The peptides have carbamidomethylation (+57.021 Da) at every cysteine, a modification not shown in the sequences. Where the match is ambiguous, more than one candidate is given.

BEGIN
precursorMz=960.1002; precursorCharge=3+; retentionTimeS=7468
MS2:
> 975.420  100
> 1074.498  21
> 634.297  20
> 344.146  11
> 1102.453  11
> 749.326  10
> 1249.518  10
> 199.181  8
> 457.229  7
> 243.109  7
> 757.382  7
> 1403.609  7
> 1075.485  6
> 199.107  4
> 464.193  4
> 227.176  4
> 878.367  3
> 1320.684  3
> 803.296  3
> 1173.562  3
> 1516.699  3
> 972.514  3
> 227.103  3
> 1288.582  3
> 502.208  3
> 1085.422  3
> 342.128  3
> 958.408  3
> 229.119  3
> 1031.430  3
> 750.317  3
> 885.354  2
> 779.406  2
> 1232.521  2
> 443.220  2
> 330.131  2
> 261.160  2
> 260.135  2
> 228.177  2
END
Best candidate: GNACVDDAVEAFLLDDVVPEDGLRCE (99%)
Modified residues: only the fixed ones; Error: -0.3 ppm; Matched intensity: 86%; Backbone bonds with an ion: 15 of 25; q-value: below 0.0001
Interpreted peaks: int. PE-CO at 199.107 | int. LL-CO at 199.181 | int. PE at 227.103 | int. LL at 227.176 | int. VE at 229.119 | b3 at 243.109 | int. FL at 261.160 | int. VDD at 330.131 | int. PED at 342.128 | int. LDD at 344.146 | int. LLDD at 457.229 | y3 at 464.193 | b5 at 502.208 | y5 at 634.297 | y6 at 749.326 | b8 at 803.296 | y7 at 878.367 | y8 at 975.420 | y9 at 1074.498 | b11-NH3 at 1085.422 | b11 at 1102.453 | y10 at 1173.562 | b12 at 1249.518 | y11 at 1288.582 | y12 at 1403.609 | y13 at 1516.699

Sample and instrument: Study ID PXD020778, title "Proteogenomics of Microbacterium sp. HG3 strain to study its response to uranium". In terms of species, the sample is from Microbacterium sp. Recorded for this sample: strain: HG3. Digestion of the proteins employed trypsin. Instrument of acquisition: Q Exactive HF.